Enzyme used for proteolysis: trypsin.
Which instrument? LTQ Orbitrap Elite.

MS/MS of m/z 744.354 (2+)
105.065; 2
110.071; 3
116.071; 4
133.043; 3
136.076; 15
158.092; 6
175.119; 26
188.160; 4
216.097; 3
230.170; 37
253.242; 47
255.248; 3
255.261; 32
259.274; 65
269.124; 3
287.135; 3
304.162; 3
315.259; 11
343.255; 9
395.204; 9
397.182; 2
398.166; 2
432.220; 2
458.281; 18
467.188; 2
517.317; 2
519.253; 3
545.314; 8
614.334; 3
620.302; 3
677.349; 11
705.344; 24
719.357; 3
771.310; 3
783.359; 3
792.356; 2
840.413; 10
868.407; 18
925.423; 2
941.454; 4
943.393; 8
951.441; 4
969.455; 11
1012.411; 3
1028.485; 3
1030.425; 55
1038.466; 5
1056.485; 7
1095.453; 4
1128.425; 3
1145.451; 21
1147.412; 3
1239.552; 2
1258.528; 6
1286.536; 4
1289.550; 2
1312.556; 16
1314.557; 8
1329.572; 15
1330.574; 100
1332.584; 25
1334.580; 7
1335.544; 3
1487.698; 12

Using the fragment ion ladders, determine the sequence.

Precursor at m/z 744.354 and 2+, hence neutral mass 1486.693 Da.

Start at 19.018 (water plus a proton) and follow the y series from the C-terminus:
y1 175.119: +156.101 = R
y2 304.162: +129.043 = E
y3 432.220: +128.058 = Q
y4 519.253: +87.033 = S
y5 620.302: +101.049 = T
y6 783.359: +163.057 = Y
y7 943.393: +160.034 = C(+57.02)
y8 1030.425: +87.032 = S
y9 1145.451: +115.026 = D
Intact peptide (MH+) less the final y ion: 342.25 = L/I with the terminal +229.16

b series, N-terminal residue first, counted from a proton (1.007):
b1 343.255: +342.248 = L/I with the terminal +229.16
b2 458.281: +115.026 = D
b3 545.314: +87.033 = S
b4 705.344: +160.030 = C(+57.02)
b5 868.407: +163.063 = Y
b6 969.455: +101.048 = T
b7 1056.485: +87.030 = S
Step from the final b ion to the whole peptide (MH+ - H2O): 413.21 = a gap, not read here

The peptide matched here is [TMT6plex]-LDSC[Carbamidomethyl]YTSQER; its mass is calculated as 1486.692 Da. Note that the steps do not separate L from I.

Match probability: 99%
Annotated peaks: y1 (175.119), y2 (304.162), y3 (432.220), y4 (519.253), y5 (620.302), y6 (783.359), y7 (943.393), y8 (1030.425), y9 (1145.451), b1 (343.255), b2 (458.281), b3 (545.314), b4 (705.344), b5 (868.407), b6 (969.455), b7 (1056.485), y1-NH3 (158.092), y2-NH3 (287.135), y8-H2O (1012.411), y9-NH3 (1128.425), b6-H2O (951.441), a1 (315.259), a3 (517.317), a4 (677.349), a5 (840.413), a6 (941.454), precursor (1487.698), Imm-C(cam) (133.043), Imm-Y (136.076), tag ion (230.170)